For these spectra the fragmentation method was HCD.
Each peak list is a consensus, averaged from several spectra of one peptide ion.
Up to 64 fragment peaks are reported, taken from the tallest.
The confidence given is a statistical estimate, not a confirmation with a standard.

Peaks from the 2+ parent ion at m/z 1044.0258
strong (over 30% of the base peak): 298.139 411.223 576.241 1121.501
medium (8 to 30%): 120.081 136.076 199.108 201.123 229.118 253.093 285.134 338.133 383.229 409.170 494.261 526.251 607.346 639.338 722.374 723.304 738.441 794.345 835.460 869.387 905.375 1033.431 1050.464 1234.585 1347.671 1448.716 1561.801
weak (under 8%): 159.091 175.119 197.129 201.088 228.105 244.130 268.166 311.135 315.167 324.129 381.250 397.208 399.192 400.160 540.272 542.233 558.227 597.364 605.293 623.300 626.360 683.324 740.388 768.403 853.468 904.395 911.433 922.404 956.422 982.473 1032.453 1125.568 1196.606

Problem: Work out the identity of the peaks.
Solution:
576.241: y5
723.304: y6
794.345: y7
922.404: y8
1050.464: y9
1121.501: y10
1234.585: y11
1347.671: y12
1448.716: y13
1561.801: y14
229.118: b2
526.251: b5
639.338: b6
740.388: b7
853.468: b8
558.227: y5-H2O
904.395: y8-H2O
905.375: y8-NH3
1032.453: y9-H2O
1033.431: y9-NH3
722.374: b7-H2O
835.460: b8-H2O
201.123: a2
201.088: internal EA
253.093: internal HD
285.134: internal FH
298.139: internal PEA
324.129: internal HDA
399.192: internal AQQA
400.160: internal FHD
411.223: internal PEAL
120.081: Imm-F

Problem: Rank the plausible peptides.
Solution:
- VEPEALTLLAQQAFHDASF (99%)